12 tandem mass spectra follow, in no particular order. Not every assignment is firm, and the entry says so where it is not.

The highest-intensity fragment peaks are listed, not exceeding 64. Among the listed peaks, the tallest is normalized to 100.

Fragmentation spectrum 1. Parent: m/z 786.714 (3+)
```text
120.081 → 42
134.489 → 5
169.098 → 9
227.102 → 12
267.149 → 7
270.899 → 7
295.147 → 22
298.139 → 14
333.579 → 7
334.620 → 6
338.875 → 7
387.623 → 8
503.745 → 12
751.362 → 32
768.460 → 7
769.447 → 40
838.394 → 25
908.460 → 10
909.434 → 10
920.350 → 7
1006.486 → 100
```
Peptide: FFAESVINPEAFPASPAESYGK (0.90)
Interpreted peaks: y7 at 751.362 | y8 at 838.394 | y9 at 909.434 | y10 at 1006.486 | y10 2+ at 503.745 | b2 at 295.147 | b8 at 908.460 | a2 at 267.149 | int(PA) at 169.098 | int(PE) at 227.102 | int(PEA) at 298.139 | F immonium at 120.081

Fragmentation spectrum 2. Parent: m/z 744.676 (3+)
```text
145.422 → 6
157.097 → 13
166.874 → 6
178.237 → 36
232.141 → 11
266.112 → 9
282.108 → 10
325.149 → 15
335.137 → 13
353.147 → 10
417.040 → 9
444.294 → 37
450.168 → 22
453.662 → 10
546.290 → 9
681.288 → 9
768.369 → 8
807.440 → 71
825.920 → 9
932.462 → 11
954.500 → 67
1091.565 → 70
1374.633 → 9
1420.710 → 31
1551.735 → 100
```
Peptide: (pyro)-QGPSDNVMNNTHFTFDLVGR (0.99)
Interpreted peaks: y2 at 232.141 | y4 at 444.294 | y7 at 807.440 | y8 at 954.500 | y9 at 1091.565 | y9 2+ at 546.290 | y12 at 1420.710 | y13 at 1551.735 | y14 2+ at 825.920 | b3 at 266.112 | b4 at 353.147 | b7 at 681.288 | b4-H2O at 335.137 | b5-H2O at 450.168 | a4 at 325.149 | int(VG) at 157.097

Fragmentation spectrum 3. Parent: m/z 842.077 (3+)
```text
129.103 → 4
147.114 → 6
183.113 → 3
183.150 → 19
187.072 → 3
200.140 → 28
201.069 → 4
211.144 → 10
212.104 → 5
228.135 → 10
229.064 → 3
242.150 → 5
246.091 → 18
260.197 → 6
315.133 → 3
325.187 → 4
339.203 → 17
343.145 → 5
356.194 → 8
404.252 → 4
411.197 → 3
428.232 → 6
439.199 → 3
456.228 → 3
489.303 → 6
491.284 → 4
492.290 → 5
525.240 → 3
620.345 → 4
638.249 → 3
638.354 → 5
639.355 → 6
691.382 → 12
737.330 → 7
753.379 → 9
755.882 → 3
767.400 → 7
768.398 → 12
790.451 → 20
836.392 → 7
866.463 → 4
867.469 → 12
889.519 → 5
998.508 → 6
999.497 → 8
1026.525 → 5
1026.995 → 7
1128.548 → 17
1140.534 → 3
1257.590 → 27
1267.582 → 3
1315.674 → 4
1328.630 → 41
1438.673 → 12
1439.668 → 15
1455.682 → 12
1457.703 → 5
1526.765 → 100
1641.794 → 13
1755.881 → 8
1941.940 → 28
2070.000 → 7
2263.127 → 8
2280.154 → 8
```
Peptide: MNPLQGELDPNSSDHVVAMTQLK (0.99)
Interpreted peaks: y1 at 147.114 | y2 at 260.197 | y4 at 489.303 | y5 at 620.345 | y6 at 691.382 | y7 at 790.451 | y8 at 889.519 | y12 at 1315.674 | y14 at 1526.765 | y15 at 1641.794 | b2 at 246.091 | b3 at 343.145 | b4 at 456.228 | y1-H2O at 129.103 | b2-NH3 at 229.064 | b4-NH3 at 439.199 | a4 at 428.232 | int(QGE) at 315.133 | int(NPL) at 325.187 | int(PLQ) at 339.203 | int(PNSSDH) at 638.249 | int(PLQGEL) at 638.354

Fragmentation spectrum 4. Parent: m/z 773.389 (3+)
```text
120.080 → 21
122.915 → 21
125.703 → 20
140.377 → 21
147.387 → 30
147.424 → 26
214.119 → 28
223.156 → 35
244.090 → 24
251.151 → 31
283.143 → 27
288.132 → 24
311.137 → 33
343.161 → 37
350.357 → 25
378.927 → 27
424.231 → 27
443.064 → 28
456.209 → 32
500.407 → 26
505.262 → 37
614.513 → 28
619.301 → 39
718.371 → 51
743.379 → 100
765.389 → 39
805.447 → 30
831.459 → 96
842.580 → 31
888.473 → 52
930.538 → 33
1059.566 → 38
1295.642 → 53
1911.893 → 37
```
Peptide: VNELNSEFPTQEVLVNTEQK (0.90)
Interpreted peaks: y4 at 505.262 | y5 at 619.301 | y6 at 718.371 | y7 at 831.459 | y8 at 930.538 | y9 at 1059.566 | b2 at 214.119 | b3 at 343.161 | int(PTQE) at 456.209 | F immonium at 120.080

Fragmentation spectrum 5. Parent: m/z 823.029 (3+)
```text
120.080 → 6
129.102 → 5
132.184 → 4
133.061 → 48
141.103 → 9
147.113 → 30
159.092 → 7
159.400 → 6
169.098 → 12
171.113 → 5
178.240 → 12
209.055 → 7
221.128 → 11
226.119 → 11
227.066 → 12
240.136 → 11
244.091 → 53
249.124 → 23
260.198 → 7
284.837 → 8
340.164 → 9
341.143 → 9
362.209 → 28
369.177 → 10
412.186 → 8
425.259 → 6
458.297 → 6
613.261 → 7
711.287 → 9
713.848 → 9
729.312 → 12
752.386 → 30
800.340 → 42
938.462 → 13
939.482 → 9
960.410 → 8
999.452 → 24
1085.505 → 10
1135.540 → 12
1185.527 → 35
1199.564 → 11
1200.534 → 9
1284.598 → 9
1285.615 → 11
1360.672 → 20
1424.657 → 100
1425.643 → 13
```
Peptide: DQPAAEGSSEAPQNM(ox)WSEEFIK (0.90)
Interpreted peaks: y1 at 147.113 | y2 at 260.198 | y6 at 752.386 | y7 at 938.462 | y8 at 1085.505 | y11 at 1424.657 | b2 at 244.091 | b3 at 341.143 | b4 at 412.186 | y1-H2O at 129.102 | y9-CH4SO at 1135.540 | b2-NH3 at 227.066 | int(PAA) at 240.136 | int(PQN) at 340.164 | int(PAAE) at 369.177 | F immonium at 120.080 | W immonium at 159.092

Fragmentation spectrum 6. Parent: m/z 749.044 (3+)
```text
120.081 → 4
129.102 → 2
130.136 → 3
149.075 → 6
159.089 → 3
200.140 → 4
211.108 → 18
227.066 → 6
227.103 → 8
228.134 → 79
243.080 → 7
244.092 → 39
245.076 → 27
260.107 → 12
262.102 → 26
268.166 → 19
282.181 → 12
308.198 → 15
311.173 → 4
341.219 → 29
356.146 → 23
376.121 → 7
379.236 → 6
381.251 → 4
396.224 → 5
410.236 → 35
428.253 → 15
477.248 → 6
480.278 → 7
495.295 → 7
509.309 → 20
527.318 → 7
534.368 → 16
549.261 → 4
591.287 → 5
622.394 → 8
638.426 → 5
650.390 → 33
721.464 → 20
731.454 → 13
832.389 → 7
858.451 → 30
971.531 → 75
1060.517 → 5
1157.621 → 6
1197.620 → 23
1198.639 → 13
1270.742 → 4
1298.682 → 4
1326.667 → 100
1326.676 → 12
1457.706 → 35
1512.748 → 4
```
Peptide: VQLSVPGILNPHELPEEMQD (0.90)
Interpreted peaks: y2 at 262.102 | b2 at 228.134 | b3 at 341.219 | b4 at 428.253 | b5 at 527.318 | y2-H2O at 244.092 | y2-NH3 at 245.076 | y3-NH3 at 376.121 | b2-NH3 at 211.108 | b4-H2O at 410.236 | b5-H2O at 509.309 | a2 at 200.140 | int(PGI) at 268.166 | int(PEE) at 356.146 | int(PGIL) at 381.251 | int(PHEL) at 477.248 | int(PGILN) at 495.295

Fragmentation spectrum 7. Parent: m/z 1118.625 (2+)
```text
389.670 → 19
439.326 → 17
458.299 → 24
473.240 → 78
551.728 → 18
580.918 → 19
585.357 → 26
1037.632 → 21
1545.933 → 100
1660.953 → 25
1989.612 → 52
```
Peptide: M(ox)APFLDPAVIQPQVKPVLEK (0.60)
Interpreted peaks: y5 at 585.357 | y9 at 1037.632 | y14 at 1545.933 | y15 at 1660.953 | int(PFLD) at 473.240

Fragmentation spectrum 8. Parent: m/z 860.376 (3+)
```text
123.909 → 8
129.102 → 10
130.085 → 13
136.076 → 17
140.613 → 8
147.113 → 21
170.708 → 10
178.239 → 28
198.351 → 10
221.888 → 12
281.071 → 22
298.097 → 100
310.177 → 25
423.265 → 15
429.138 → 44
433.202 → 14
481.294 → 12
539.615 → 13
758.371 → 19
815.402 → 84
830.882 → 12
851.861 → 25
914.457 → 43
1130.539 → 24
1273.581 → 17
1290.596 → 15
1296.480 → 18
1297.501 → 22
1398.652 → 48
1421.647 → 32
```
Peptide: FAM(ox)EATQAEDAPGNSEVGPLDEER (0.90)
Interpreted peaks: y3 at 433.202 | y6 at 758.371 | y7 at 815.402 | y8 at 914.457 | y10 at 1130.539 | y13 at 1398.652

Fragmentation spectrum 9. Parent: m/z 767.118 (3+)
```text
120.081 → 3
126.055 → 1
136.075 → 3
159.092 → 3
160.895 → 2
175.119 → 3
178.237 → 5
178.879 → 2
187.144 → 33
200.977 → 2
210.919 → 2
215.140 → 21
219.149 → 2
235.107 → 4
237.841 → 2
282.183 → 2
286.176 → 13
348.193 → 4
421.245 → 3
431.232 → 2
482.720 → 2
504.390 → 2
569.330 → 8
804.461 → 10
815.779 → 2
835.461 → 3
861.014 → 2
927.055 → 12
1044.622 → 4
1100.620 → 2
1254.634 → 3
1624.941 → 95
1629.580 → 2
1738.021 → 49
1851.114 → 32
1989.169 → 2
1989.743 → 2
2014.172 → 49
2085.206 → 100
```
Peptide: TLAYILPAIVHINNQPPIRR (0.90)
Interpreted peaks: y1 at 175.119 | y14 at 1624.941 | y15 at 1738.021 | y16 at 1851.114 | y17 at 2014.172 | y18 at 2085.206 | b2 at 215.140 | b3 at 286.176 | y14-NH3 2+ at 804.461 | b4-H2O at 431.232 | a2 at 187.144 | int(AY) at 235.107 | int(LPA) at 282.183 | int(LAY) at 348.193 | Y immonium at 136.075

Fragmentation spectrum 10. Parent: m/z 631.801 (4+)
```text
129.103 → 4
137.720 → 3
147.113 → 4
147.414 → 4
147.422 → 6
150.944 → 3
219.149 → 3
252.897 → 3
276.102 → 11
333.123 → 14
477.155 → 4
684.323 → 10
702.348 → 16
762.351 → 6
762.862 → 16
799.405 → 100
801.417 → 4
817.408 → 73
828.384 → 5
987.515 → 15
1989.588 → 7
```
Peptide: VFWHNPENKQENMAPGGQQANK (0.60)
Interpreted peaks: y1 at 147.113 | y7 at 702.348 | y8 at 799.405 | b5 at 684.323 | b12 2+ at 762.351 | y1-H2O at 129.103 | a2 at 219.149

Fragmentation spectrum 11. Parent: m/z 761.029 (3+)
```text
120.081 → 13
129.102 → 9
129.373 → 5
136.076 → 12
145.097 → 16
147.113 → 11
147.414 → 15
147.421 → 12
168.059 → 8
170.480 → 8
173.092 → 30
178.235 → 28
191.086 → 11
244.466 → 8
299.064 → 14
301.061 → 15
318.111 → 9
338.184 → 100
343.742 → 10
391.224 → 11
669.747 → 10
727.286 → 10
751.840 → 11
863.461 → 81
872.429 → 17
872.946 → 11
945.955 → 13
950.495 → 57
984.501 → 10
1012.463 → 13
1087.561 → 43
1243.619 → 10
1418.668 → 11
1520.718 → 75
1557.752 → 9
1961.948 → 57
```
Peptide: TAM(ox)AFLQDYHHSPSILDYR (0.90)
Interpreted peaks: y2 at 338.184 | y7 at 863.461 | y8 at 950.495 | y9 at 1087.561 | y14 2+ at 872.429 | y15 2+ at 945.955 | y16 at 1961.948 | b2 at 173.092 | a2 at 145.097 | F immonium at 120.081 | Y immonium at 136.076

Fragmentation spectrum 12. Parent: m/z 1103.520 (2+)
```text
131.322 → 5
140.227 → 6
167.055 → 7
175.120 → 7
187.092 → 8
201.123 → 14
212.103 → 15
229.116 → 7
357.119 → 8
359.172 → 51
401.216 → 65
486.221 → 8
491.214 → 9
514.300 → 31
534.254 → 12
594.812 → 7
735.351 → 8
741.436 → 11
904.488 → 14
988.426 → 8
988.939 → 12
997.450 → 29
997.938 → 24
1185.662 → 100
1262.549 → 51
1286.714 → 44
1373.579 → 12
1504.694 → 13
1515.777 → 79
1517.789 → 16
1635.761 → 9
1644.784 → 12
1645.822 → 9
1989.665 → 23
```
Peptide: VESDMEGGDTPALYQVLPER (0.90)
Interpreted peaks: y1 at 175.120 | y3 at 401.216 | y4 at 514.300 | y6 at 741.436 | y7 at 904.488 | y10 at 1185.662 | y11 at 1286.714 | y14 at 1515.777 | b2 at 229.116 | a2 at 201.123

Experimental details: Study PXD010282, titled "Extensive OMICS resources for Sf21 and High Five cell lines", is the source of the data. The study's record names Spodoptera frugiperda and Trichoplusia ni. Digested with trypsin. Charge deconvolution was applied to those fragments whose charge was readable.